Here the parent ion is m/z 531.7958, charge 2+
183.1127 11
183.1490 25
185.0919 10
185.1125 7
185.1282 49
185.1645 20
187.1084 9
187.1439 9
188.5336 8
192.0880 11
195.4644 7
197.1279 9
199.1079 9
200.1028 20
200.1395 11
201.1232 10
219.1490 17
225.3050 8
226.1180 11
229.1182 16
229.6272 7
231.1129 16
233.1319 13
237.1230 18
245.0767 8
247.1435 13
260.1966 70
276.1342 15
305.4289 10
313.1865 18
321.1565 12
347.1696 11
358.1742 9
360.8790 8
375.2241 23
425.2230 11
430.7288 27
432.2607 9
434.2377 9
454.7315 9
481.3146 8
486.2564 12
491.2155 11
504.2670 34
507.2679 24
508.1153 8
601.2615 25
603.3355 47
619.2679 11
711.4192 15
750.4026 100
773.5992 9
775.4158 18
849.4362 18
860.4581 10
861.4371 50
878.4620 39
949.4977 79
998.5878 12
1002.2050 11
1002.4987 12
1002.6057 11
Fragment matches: 260.1966 y2 +LK, 375.2241 y3 +D, 504.2670 y4 +E, 603.3355 y5 +V, 750.4026 y6 +F, 878.4620 y7 +Q, 949.4977 y8 +A, 185.1282 b2 +IA, 313.1865 b3 +Q, 486.2564 y4-H2O, 860.4581 y7-H2O, 861.4371 y7-NH3, 430.7288 y7-H2O++, 200.1028 internal AQ, 201.1232 internal VE-CO, 219.1490 internal FV-CO, 229.1182 internal VE, 245.0767 internal ED, 247.1435 internal FV, 276.1342 internal QF, 347.1696 internal AQF, 491.2155 internal FVED
Rank 1: IAQFVEDLK, high
PTMs: none | Elemental formula: C49H79N11O15 | Calculated mass: 1061.5757 Da | Mass error: +1.3 ppm | Bond coverage: 7 of 8 | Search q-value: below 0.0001 | Protein's organism: Chlorobaculum tepidum | Stretches of unproven order: L8-K9

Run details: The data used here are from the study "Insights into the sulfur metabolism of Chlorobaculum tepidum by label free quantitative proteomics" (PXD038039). Sample organism: Chlorobaculum tepidum TLS. Cleaved with trypsin. Dissociation method: HCD.